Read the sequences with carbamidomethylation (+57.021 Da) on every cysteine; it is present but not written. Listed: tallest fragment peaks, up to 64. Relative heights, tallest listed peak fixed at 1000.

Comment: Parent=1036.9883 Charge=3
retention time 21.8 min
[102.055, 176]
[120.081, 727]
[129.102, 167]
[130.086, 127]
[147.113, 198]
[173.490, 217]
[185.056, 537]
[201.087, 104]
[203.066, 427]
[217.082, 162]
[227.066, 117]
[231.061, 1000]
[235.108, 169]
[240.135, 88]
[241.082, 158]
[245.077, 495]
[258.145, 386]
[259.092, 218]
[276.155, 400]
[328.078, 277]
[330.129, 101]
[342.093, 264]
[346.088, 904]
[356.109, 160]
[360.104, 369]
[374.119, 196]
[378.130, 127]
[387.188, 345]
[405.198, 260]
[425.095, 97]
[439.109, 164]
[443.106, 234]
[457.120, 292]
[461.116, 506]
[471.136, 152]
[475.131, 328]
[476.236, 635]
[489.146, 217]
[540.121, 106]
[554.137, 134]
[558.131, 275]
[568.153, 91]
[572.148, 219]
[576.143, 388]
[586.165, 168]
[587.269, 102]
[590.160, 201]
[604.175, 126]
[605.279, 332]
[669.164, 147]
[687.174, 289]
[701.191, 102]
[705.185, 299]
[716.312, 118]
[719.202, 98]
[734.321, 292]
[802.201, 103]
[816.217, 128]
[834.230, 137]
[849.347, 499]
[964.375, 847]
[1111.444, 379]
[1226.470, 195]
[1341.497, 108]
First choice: DDDDDEEDDDEDDDDDDFDDEEAEEK
Probability: 99%
PTMs: none
Calculated mass: 3107.9403 Da
Error: +0.9 ppm
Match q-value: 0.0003
Source protein: Nucleophosmin (NPM1, P06748)
Location: 164-189
Measured neutral mass: 3107.943 Da
Residues whose order the peaks leave open: D8-D15
Assigned peaks: 231.061 [b2]; 346.088 [b3]; 964.375 [y8]; 120.081 [immonium F]; 476.236 [y4]; 461.116 [b4]; 849.347 [y7]; 245.077 [DE internal]; 203.066 [a2]; 276.155 [y2]; 576.143 [b5]; 258.145 [y2-H2O]; 1111.444 [y9]; 360.104 [DDE internal]; 387.188 [y3-H2O]; 605.279 [y5]; 475.131 [DDDE internal]; 705.185 [b6]; 734.321 [y6]; 687.174 [b6-H2O]; 328.078 [b3-H2O]; 558.131 [b5-H2O]; 342.093 [DDE-H2O internal]; 405.198 [y3]; 443.106 [b4-H2O]; 259.092 [EE internal]; 489.146 [DDEE internal]; 147.113 [y1]; 374.119 [DEE internal]; 1226.470 [y10]; 102.055 [immonium E]; 129.102 [y1-H2O]; 217.082 [DE-CO internal]; 356.109 [DEE-H2O internal]; 241.082 [EE-H2O internal]; 834.230 [b7]; 816.217 [b7-H2O]; 130.086 [y1-NH3]; 378.130 [DDF internal]; 716.312 [y6-H2O]; 227.066 [DE-H2O internal]; 1341.497 [y11]; 201.087 [EA internal]; 587.269 [y5-H2O]; 330.129 [EEA internal]

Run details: The sample originates from Homo sapiens. Serum-free conditioned medium was reduced, alkylated and trypsin-digested. GAG-glycopeptides were enriched by SAX, desalted, and depolymerised with chondroitinase ABC and/or heparinase II/III. Samples were run by nanoLC C18 on an Orbitrap Fusion in positive mode with stepped-energy HCD (20–40%). Experimental condition: strain: SH-SY5Y; material: conditioned culture medium (secretome); genotype: wild type; medium: serum-free RPMI. Proteins were digested with trypsin. Fragmentation: HCD; instrument: Orbitrap Fusion.